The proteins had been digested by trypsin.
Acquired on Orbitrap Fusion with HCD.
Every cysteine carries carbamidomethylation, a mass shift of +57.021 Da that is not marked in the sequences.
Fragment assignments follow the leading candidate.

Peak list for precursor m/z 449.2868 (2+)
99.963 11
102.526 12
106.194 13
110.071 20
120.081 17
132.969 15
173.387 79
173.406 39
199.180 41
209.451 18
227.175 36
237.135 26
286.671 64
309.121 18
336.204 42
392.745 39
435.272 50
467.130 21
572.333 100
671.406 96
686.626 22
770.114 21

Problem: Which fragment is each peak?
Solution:
| m/z | ion |
|---|---|
| 435.272 | y3+ +FLR |
| 572.333 | y4+ +H |
| 286.671 | y4++ |
| 671.406 | y5+ +V |
| 336.204 | y5++ |
| 392.745 | y6++ +L |
| 227.175 | b2+ +LL |
| 199.180 | a2+ |
| 237.135 | VH internal |
| 110.071 | imm. H |
| 120.081 | imm. F |

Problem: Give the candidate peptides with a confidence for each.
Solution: LLVHFLR
Reliability: 0.98

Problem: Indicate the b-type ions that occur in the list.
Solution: b2.

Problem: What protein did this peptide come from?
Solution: Carbon monoxide dehydrogenase small chain (cutS, A0A0D8FW06), residues 21 to 27.

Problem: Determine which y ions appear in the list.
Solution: y3, y4, y5 and y6.